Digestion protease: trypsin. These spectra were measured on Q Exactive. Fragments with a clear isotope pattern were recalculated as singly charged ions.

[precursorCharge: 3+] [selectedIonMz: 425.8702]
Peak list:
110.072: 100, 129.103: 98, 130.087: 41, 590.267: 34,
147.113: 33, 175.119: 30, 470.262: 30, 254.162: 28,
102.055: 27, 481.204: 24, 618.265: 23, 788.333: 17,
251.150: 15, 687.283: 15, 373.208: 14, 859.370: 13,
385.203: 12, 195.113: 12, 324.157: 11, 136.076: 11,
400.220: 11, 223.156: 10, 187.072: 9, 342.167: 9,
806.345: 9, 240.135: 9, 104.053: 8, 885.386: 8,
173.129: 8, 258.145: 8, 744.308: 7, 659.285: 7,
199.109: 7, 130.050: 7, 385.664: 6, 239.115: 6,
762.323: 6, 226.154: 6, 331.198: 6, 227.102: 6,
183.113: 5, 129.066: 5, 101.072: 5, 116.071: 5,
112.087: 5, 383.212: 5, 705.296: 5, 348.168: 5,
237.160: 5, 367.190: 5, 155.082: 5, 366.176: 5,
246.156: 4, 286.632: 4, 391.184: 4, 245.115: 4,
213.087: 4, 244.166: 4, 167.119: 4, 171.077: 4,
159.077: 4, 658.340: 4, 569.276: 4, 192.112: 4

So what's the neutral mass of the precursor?
1274.589 Da, where the mass equals 3 times (m/z − 1.00728).

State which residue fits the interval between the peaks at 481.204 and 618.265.
It works out to 137.061, which fits histidine (H) (residue mass 137.059).

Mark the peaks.
102.055 = imm(E); 110.072 = imm(H); 129.103 = y1-H2O; 130.087 = y1-NH3; 147.113 = y1; 167.119 = internal-PP-CO; 195.113 = internal-PP; 199.109 = internal-TP; 223.156 = a2; 227.102 = internal-PE; 251.150 = b2; 258.145 = y2-H2O; 324.157 = internal-PPE; 348.168 = b3-H2O; 366.176 = b3; 373.208 = y3; 470.262 = y4; 481.204 = b4; 590.267 = a5; 618.265 = b5; 658.340 = y6; 687.283 = b6-H2O; 705.296 = b6; 788.333 = b7-H2O; 806.345 = b7; 885.386 = b8-H2O

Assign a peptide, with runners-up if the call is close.
HLDDHSTPPEK (confident)

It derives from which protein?
Zinc finger protein 292 (ZNF292, O60281), residues 827 to 837.

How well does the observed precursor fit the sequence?
Taking 425.8703 as the calculated m/z, the error equals -0.3 ppm.

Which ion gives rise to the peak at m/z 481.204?
Assignment for m/z 481.204: b4, i.e. the first 4 residues (HLDD), charge 1+.